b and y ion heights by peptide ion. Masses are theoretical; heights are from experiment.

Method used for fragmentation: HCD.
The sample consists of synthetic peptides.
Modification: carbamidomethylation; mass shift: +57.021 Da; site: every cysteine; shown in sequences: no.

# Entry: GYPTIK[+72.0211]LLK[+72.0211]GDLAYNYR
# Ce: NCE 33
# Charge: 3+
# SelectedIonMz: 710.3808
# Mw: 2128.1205
M/Z	norm. int.	Ion
971.458	100	y8
686.326	67	y5
615.289	64	y4
799.410	46	y6
175.119	36	y1
1171.574	35	y9
914.437	18	y7
1284.658	16	y10
452.225	12	y3
958.561	10	b8
338.182	10	y2
1397.742	7	y11
532.277	7	b5
221.092	6	b2
419.193	6	b4
318.145	6	b3

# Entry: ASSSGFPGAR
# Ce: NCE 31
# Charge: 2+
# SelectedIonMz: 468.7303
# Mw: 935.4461
M/Z	norm. int.	Ion
400.230	100	y4
159.076	74	b2
778.384	54	y8
175.119	52	y1
604.320	46	y6
691.352	42	y7
547.299	39	y5
433.212	21	y9++
303.178	13	y3
246.156	13	y2
346.180	11	y7++
865.416	8	y9
634.283	2	b7
537.230	1	b6

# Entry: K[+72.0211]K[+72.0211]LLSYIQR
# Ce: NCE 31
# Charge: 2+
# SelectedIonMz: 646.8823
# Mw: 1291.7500
M/Z	norm. int.	Ion
892.525	100	y7
175.119	76	y1
666.357	60	y5
401.239	56	b2
779.441	47	y6
514.324	40	b3
1092.641	19	y8
579.325	14	y4
303.178	12	y2
416.262	10	y3
314.207	5	b4++
627.408	3	b4
877.503	2	b6
714.440	2	b5
990.587	1	b7

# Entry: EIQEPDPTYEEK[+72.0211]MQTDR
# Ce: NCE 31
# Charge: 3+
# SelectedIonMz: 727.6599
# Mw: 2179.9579
M/Z	norm. int.	Ion
650.293	100	y5
175.119	81	y1
391.194	57	y3
519.252	55	y4
979.451	53	y7
1108.494	48	y8
850.409	43	y6
371.193	33	b3
290.146	24	y2
735.332	23	y11++
243.134	20	b2
1271.557	16	y9
910.415	14	b8
500.235	12	b4
766.344	10	b12++
1469.658	7	y11
597.288	6	b5
712.315	4	b6
1073.479	3	b9
809.368	3	b7
1372.605	3	y10
1026.465	3	y16++
1531.680	3	b12
490.229	3	y7++
325.650	3	y5++
260.130	2	y4++
1584.685	2	y12
425.708	2	y6++
1202.521	2	b10
636.282	1	y9++
841.372	1	y13++
554.751	1	y8++
686.806	1	y10++
196.100	1	y3++

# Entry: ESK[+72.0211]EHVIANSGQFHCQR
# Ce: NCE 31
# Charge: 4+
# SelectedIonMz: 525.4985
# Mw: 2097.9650
M/Z	norm. int.	Ion
175.119	100	y1
303.178	34	y2
683.299	30	b5
932.416	28	y7
657.315	17	y16+++
782.368	16	b6
642.292	12	b16+++
466.711	12	y7++
962.934	10	b16++
483.748	8	b8++
217.082	5	b2
342.153	4	b5++
518.585	4	y13+++
391.688	3	b6++
895.452	3	b7
1080.532	3	b9
628.304	3	y15+++
750.360	2	b13++
448.230	1	b7++

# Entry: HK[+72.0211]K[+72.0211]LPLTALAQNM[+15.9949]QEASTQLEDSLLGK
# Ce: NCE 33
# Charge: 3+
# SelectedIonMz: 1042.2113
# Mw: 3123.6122
M/Z	norm. int.	Ion
651.382	100	b4
204.134	62	y2
147.113	54	y1
317.218	45	y3
1146.688	43	b9
381.206	42	y7++
1190.626	40	y11
1261.663	40	y12
338.182	39	b2
1103.594	35	y10
1390.706	33	y13
874.488	33	y8
1217.725	31	b10
481.787	28	b7++
632.361	28	y6
761.404	20	y7
538.298	19	b3

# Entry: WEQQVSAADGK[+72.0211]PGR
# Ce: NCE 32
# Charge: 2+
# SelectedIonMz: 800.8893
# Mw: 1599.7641
M/Z	norm. int.	Ion
930.464	100	y9
329.193	53	y3
1029.532	47	y10
586.331	45	y5
843.432	38	y8
175.119	27	y1
316.129	26	b2
1157.591	25	y11
572.246	20	b4
444.188	16	b3
772.395	15	y7
701.358	12	y6
685.323	12	b12++
1285.650	12	y12
671.315	10	b5
232.140	4	y2
758.347	3	b6
1072.469	2	b10
1414.692	2	y13
643.328	1	y12++
1015.448	1	b9
465.736	1	y9++
529.309	1	y4

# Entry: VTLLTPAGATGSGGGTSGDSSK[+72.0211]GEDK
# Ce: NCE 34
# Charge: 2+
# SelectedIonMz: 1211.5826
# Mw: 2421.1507
M/Z	norm. int.	Ion
1894.826	100	y21
448.204	70	y4
822.384	51	y7
1598.678	49	y17
947.917	48	y21++
1081.464	48	y10
1497.630	45	y16
648.320	42	y5
201.123	41	b2
314.207	41	b3
1353.576	36	y14
262.140	34	y2
1726.736	33	y19
994.432	29	y9
1296.555	29	y13
528.339	25	b5
735.352	25	y6
1239.534	21	y12
427.292	19	b4
1182.512	17	y11
998.440	17	y22++

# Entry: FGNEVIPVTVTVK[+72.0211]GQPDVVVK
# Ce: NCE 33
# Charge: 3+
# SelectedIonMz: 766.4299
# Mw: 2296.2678
M/Z	norm. int.	Ion
841.478	100	y8
656.398	84	y6
1041.594	67	y9
660.335	41	b6
173.128	38	y3++
547.251	34	b5
1241.710	25	y11
147.113	25	y1
448.183	24	b4
1140.662	23	y10
246.181	20	y2
345.250	20	y3
444.318	16	y4
319.140	14	b3
521.301	11	y9++
856.456	11	b8
957.504	8	b9
784.456	8	y7
205.097	6	b2
1441.826	5	y13
1340.778	3	y12
757.388	3	b7
559.345	3	y5
1056.572	3	b10
1256.688	2	b12
328.703	1	y6++